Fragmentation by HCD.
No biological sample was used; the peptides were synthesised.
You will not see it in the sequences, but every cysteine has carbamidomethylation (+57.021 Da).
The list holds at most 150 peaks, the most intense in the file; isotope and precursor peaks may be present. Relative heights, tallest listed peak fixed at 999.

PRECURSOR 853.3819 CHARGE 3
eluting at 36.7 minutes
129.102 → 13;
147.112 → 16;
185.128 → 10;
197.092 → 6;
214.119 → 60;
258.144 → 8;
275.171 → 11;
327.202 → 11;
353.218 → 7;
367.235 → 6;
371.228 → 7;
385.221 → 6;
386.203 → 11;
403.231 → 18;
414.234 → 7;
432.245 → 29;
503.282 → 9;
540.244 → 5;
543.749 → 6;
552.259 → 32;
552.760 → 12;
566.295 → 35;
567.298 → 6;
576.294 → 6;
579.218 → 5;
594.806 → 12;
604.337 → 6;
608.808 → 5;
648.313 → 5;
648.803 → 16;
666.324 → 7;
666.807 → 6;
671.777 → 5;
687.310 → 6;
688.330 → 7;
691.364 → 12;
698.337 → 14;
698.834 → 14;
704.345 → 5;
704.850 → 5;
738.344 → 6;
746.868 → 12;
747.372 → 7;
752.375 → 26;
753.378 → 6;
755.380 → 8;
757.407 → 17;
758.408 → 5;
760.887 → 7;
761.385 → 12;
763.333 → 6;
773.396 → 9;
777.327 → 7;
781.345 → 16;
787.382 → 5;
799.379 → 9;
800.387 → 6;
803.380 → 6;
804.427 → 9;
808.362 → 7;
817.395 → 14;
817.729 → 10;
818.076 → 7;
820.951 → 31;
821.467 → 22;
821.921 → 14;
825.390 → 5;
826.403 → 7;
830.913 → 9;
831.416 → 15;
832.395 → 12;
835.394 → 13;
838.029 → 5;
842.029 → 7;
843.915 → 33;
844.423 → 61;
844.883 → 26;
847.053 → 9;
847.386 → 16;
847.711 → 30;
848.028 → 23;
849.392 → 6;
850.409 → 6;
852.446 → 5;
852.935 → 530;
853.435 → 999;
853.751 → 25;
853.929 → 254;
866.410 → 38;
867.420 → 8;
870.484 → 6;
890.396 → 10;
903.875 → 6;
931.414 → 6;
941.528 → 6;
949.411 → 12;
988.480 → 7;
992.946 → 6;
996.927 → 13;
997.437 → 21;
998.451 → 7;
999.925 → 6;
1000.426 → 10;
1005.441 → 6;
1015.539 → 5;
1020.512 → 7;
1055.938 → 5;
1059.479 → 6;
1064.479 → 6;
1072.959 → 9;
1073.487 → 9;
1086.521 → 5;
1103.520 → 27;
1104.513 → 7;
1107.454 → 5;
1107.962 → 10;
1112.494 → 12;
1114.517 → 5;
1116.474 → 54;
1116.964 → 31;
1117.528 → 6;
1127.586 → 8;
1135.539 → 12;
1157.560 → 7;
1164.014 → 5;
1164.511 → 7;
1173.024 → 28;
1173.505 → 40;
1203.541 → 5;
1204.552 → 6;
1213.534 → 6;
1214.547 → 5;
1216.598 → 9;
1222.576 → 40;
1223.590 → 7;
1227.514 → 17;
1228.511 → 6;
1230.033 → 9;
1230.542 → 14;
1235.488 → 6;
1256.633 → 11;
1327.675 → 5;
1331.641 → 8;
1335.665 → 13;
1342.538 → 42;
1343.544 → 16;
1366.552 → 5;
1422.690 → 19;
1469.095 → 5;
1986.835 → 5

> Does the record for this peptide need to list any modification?
No modifications to list.

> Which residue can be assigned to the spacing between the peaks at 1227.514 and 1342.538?
A residue mass of 115.027, that of aspartate (D), matches the observed gap of 115.024.

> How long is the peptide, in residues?
Residue count: 21.

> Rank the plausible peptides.
1. VNISCKASQDIDDDMNWYQQK | almost certain

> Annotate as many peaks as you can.
y(1)+ = 147.112, y(2)+ = 275.171, y(3)+ = 403.231, y(4)+ = 566.295, y(5)+ = 752.375, y(6)+ = 866.410, y(7)+ = 997.437, y(8)+ = 1112.494, y(9)+ = 1227.514, y(10)+ = 1342.538, y(10)++ = 671.777, y(16)++ = 992.946, y(17)++ = 1072.959, y(18)++ = 1116.474, y(19)++ = 1173.024, y(20)++ = 1230.033, b(2)+ = 214.119, b(3)+ = 327.202, b(4)+ = 414.234, b(7)+ = 773.396, b(9)+ = 988.480, b(10)+ = 1103.520, b(10)++ = 552.259, b(11)+ = 1216.598, b(11)++ = 608.808, b(12)+ = 1331.641, b(12)++ = 666.324, b(14)++ = 781.345, b(16)++ = 903.875, b(17)++ = 996.927, y(1)-H2O+ = 129.102, y(2)-NH3+ = 258.144, y(3)-H2O+ = 385.221, y(3)-NH3+ = 386.203, y(6)-NH3+ = 849.392, y(12)-NH3++ = 777.327, y(18)-H2O++ = 1107.454, y(18)-NH3++ = 1107.962, y(19)-H2O++ = 1164.014, b(2)-NH3+ = 197.092, b(7)-H2O+ = 755.380, b(10)-NH3++ = 543.749, p-H2O+++ = 847.386, p-NH3+++ = 847.711, b(10)++ isotope = 552.760, y(4)+ isotope = 567.298, y(5)+ isotope = 753.378, y(6)+ isotope = 867.420, y(19)-H2O++ isotope = 1164.511, y(9)+ isotope = 1228.511, y(20)++ isotope = 1230.542, y(10)+ isotope = 1343.544

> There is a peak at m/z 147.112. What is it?
The ion at m/z 147.112 is y(1)+, corresponding to the last residue (K), charge 1+.

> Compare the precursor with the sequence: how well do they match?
+1.0 ppm, based on a calculated m/z of 853.3811.

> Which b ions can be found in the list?
b2, b3, b4, b7, b9, b10, b11, b12, b14, b16 and b17.